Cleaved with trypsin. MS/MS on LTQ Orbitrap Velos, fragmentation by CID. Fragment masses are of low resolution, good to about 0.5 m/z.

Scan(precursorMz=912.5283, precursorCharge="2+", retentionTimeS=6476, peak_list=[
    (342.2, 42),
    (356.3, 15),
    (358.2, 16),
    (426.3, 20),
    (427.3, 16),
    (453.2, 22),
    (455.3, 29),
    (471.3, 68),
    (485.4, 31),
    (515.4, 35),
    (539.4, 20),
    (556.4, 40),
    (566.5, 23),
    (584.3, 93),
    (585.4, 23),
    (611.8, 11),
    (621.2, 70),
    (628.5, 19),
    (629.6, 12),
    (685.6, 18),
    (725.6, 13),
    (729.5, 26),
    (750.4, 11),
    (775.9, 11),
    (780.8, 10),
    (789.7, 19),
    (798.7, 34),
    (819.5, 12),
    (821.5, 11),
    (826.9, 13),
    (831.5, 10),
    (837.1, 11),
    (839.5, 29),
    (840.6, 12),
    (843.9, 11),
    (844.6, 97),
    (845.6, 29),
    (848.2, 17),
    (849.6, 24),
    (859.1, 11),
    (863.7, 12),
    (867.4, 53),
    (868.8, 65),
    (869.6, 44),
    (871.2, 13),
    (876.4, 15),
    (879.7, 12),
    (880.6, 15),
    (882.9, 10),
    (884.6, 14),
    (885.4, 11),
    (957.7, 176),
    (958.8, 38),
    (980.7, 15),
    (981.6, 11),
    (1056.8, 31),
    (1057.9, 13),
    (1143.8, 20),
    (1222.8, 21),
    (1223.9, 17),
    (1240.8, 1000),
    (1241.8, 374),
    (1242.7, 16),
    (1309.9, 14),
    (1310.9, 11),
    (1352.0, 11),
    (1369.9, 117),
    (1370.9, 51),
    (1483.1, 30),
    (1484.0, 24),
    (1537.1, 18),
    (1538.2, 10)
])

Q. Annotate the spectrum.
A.
ion	m/z
y_4	515.4
y_6	729.5
y_7	844.6
y_8	957.7
y_9	1056.8
y_11	1240.8
y_11 2+	621.2
y_12	1369.9
y_13	1483.1
y_14 2+	798.7
b_3	342.2
b_4	455.3
b_5	584.3
b_8	867.4
y_11-H2O	1222.8
b_5-H2O	566.5
b_8-H2O	849.6
a_5	556.4
a_8	839.5
b_5 13C	585.4
y_7 13C	845.6
y_8 13C	958.8
y_9 13C	1057.9
y_11 13C	1241.8
y_12 13C	1370.9
y_13 13C	1484.0

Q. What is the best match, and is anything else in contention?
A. VEILEPSVIDTINILR
Conf.: very high, 99%

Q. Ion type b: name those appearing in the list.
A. b3, b4, b5 and b8.

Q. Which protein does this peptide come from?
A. ATP-dependent serine proteinase, heat shock protein (clpB, Q601C4, Mesomycoplasma hyopneumoniae), residues 184 to 199.